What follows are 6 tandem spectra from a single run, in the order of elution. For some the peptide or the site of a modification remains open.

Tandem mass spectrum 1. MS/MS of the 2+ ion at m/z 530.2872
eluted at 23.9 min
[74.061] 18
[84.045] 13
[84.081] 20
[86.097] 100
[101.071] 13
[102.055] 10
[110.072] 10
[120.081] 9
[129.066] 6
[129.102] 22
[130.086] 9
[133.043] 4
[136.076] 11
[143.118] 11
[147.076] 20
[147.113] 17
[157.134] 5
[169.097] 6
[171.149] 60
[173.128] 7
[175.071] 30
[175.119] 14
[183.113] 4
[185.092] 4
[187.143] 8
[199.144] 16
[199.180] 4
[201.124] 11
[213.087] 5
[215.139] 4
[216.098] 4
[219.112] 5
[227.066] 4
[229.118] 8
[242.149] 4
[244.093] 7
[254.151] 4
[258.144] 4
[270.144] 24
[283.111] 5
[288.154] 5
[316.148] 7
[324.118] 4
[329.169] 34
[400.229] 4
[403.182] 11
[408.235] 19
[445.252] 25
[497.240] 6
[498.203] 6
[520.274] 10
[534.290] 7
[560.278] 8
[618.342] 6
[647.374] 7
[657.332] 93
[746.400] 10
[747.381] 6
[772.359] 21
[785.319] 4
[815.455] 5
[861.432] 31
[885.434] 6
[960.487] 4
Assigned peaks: 147.113 [y1 +K], 618.342 [y6], 746.400 [y8 +GA], 861.432 [y9 +D], 960.487 [y10 +V], 199.144 [b2 +VV], 129.102 [y1-18], 130.086 [y1-17], 171.149 [a2], 74.061 [T immonium], 84.045 [E-18 immonium], 84.081 [K-17 immonium], 102.055 [E immonium]
Match: VVDGAAAETVK
Confidence: 0.85
Molecular formula: C45H78N12O17 | Precursor neutral mass: 1058.560 Da | Residues the ladder does not order: G4-A5, A6-V10

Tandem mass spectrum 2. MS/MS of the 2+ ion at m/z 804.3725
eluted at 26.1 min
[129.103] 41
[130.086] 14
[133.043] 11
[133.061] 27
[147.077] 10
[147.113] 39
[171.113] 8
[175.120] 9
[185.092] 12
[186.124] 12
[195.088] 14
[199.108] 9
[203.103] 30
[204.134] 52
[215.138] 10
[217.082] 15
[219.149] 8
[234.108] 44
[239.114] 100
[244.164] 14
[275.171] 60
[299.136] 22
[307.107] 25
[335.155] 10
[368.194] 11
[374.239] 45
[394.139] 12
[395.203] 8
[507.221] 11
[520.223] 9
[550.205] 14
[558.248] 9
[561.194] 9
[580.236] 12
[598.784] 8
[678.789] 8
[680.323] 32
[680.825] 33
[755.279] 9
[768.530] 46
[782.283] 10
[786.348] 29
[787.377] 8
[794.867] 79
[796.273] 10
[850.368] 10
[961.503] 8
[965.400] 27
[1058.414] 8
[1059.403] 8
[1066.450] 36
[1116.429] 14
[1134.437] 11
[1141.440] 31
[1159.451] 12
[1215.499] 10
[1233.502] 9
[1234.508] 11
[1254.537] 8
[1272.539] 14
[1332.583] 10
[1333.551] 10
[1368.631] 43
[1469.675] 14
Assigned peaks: 147.113 [y1 +K], 204.134 [y2 +G], 275.171 [y3 +A], 374.239 [y4 +V], 961.503 [y10], 1368.631 [y13 +YDE], 1469.675 [y14 +T], 239.114 [b2 +HT], 1134.437 [b10], 1233.502 [b11 +V], 1332.583 [b12 +V], 129.103 [y1-18], 130.086 [y1-17], 186.124 [y2-18], 1116.429 [b10-18], 1215.499 [b11-18], 794.867 [parent-18^2], 1234.508 [b11 iso1]
Match: HTYDETDNGTVVAGK isolated at M+1
Confidence: 0.99
Molecular formula: C67H103N19O27 | Precursor neutral mass: 1606.730 Da (M+1 peak) | Residues the ladder does not order: Y3-E5, T6-T10

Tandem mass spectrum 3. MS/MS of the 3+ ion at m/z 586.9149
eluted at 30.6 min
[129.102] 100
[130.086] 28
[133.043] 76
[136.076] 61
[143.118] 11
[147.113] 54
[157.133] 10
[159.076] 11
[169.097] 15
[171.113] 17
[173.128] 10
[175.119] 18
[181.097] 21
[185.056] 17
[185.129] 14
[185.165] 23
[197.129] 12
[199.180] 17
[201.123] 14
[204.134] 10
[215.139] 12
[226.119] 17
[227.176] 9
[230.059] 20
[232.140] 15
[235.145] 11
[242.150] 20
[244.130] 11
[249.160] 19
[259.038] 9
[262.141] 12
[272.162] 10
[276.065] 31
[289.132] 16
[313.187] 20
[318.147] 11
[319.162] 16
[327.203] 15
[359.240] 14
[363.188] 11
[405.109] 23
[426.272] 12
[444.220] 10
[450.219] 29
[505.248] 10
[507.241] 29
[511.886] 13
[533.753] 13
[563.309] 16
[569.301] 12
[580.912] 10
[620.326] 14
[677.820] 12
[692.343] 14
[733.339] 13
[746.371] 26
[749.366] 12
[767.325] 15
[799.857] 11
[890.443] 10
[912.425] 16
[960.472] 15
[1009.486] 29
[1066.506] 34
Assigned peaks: 147.113 [y1 +K], 262.141 [y2 +D], 363.188 [y3 +T], 450.219 [y4 +S], 563.309 [y5 +I], 749.366 [y6 +E(cam)], 912.425 [y7 +Y], 1066.506 [y9 +PG], 533.753 [y9^2], 677.820 [y11^2 +C(cam)K], 799.857 [y13^2 +DE], 276.065 [b2 +C(cam)D], 405.109 [b3 +E], 129.102 [y1-18], 130.086 [y1-17], 244.130 [y2-18], 733.339 [y12-18^2], 133.043 [a1], 580.912 [parent-18^3], 318.147 [int(PGY)], 136.076 [Y immonium]
Match: C(cam)DEC(cam)KPGYE(cam)ISTDK
Confidence: 0.35
Alternative assignments: C(cam)DEC(cam)K(cam)PGYEISTDK (confidence 0.25)
Precursor neutral mass: 1757.723 Da

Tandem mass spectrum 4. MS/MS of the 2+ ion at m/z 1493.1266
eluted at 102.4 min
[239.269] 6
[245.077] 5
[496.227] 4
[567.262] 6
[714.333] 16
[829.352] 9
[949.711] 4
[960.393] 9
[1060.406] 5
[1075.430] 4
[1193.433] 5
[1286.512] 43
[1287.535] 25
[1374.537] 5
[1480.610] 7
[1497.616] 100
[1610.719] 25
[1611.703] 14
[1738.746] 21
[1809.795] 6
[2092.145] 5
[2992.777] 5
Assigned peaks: 496.227 [y4], 567.262 [y5 +A], 714.333 [y6 +F], 829.352 [y7 +D], 960.393 [y8 +M], 1075.430 [y9 +D], 1286.512 [y11 +PN], 1497.616 [y13 +PN], 1610.719 [y14 +L], 1738.746 [y16 +GA], 1809.795 [y17 +A], 1374.537 [b13], 1480.610 [y13-17], 245.077 [int(DE)]
Match: WVDEGEDENTAGALPNPNDMDFASMMK isolated at M+1
Confidence: 0.90
Molecular formula: C125H186N32O47S3 | Precursor neutral mass: 2984.239 Da (M+1 peak) | Residues the ladder does not order: W1-T10, G12-A13, P15-N16, P17-N18, S24-K27

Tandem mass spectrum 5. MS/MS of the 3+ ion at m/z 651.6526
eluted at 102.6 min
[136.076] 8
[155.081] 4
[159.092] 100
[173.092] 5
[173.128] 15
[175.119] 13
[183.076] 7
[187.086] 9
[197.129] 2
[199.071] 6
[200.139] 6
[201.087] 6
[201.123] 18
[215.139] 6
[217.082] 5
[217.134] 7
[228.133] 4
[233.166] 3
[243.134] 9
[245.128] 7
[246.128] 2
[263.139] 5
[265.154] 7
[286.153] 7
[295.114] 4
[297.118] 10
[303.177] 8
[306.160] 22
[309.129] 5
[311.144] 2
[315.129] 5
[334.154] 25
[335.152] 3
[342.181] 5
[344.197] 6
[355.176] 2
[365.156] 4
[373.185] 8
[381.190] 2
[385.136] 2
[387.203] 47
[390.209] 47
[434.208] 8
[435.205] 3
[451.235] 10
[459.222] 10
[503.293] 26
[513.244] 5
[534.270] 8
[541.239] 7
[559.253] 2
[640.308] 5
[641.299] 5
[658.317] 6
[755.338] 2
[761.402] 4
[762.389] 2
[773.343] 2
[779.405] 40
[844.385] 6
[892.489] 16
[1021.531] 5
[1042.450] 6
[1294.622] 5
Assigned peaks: 175.119 [y1 +R], 303.177 [y2 +Q], 390.209 [y3 +S], 503.293 [y4 +L], 779.405 [y6 +EF], 892.489 [y7 +L], 1021.531 [y8 +E], 1294.622 [y11 +DAS], 201.087 [b2 +EA], 315.129 [b3 +N], 559.253 [b5 +PF], 658.317 [b6 +V], 773.343 [b7 +D], 844.385 [b8 +A], 286.153 [y2-17], 373.185 [y3-17], 761.402 [y6-18], 183.076 [b2-18], 297.118 [b3-18], 541.239 [b5-18], 640.308 [b6-18], 641.299 [b6-17], 755.338 [b7-18], 1042.450 [b10-18], 173.092 [a2], 344.197 [int(PFV)], 459.222 [int(PFVD)]
Match: EANPFVDASELEFLSQR isolated at M+1
Confidence: 0.99
Molecular formula: C86H130N22O30 | Precursor neutral mass: 1951.936 Da (M+1 peak) | Residues the ladder does not order: E1-A2, P4-F5, E12-F13

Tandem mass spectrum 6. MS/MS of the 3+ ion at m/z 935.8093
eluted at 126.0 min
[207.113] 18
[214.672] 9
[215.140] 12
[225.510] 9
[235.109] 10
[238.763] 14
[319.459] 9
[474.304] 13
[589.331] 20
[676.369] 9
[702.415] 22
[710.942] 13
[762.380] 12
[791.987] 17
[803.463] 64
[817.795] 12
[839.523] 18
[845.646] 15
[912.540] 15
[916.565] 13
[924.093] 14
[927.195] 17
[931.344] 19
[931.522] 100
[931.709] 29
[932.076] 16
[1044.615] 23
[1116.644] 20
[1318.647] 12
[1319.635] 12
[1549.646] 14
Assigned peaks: 474.304 [y4], 589.331 [y5 +D], 702.415 [y6 +L], 803.463 [y7 +T], 931.522 [y8 +Q], 1044.615 [y9 +I], 235.109 [b2 +SF], 207.113 [a2], 215.140 [int(TL)]
Match: SFYDVHIINDNLEEAIQTLDLSVR isolated at M+1
Confidence: 0.90
Molecular formula: C124H194N32O42 | Precursor neutral mass: 2804.406 Da (M+1 peak) | Residues the ladder does not order: S1-F2, Y3-A15, L21-R24

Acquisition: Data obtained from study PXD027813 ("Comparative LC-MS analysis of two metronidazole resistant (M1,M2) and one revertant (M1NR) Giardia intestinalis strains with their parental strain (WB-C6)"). Organism: Giardia lamblia ATCC 50803. Trophozoites grown to 80% confluence in TYI-S-33, PBS-washed pellets lysed in octyl glucopyranoside/6 M urea, reduced, alkylated, on-filter trypsin digest; label-free 150 min C18 reversed-phase gradient on Q Exactive Plus Orbitrap. Sample details: material: trophozoite cells; medium: TYI-S-33; strain: WB-C6; genotype: parental, metronidazole sensitive. The protease used was trypsin. The spectra come from Q Exactive Plus, and fragmentation was by HCD.